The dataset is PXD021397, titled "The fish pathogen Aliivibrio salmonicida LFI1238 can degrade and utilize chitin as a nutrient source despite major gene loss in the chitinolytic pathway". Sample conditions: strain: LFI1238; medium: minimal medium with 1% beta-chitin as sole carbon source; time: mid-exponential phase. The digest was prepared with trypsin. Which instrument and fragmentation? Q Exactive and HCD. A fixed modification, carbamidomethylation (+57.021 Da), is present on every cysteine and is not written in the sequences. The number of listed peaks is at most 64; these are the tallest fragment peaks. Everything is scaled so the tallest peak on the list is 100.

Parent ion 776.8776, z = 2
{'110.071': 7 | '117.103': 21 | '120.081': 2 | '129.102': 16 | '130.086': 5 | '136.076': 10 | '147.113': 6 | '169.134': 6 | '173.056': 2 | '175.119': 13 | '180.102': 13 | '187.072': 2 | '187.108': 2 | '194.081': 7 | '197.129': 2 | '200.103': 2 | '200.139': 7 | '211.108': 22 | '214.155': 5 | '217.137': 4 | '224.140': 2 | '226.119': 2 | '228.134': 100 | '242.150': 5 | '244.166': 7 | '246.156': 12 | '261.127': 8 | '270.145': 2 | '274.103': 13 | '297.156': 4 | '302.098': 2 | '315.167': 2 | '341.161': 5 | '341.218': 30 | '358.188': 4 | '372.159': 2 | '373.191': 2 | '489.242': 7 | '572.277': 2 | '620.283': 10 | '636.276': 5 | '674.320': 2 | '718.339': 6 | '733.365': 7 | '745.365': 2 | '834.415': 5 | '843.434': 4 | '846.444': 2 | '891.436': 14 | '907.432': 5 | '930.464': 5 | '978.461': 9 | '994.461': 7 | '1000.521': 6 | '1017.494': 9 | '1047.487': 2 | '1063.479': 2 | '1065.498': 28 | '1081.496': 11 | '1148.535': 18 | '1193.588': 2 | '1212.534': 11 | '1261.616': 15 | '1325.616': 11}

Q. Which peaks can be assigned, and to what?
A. 175.119 y_1 +R, 246.156 y_2 +A, 489.242 y_4 +NE, 620.283 y_5 +M, 733.365 y_6 +I, 834.415 y_7 +T, 891.436 y_8 +G, 978.461 y_9 +S, 1065.498 y_10 +S, 1212.534 y_11 +M[Oxidation], 1325.616 y_12 +L, 228.134 b_2 +VQ, 341.218 b_3 +L, 1148.535 y_11-CH4SO, 1261.616 y_12-CH4SO, 718.339 y_13-H2O^2+, 211.108 b_2-NH3, 1047.487 b_10-NH3, 200.139 a_2, 214.155 internal QL-CO, 242.150 internal QL, 261.127 internal LM[Oxidation]

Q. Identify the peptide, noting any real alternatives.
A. VQLM[Oxidation]SSGTIMNEAR
P(correct): 99%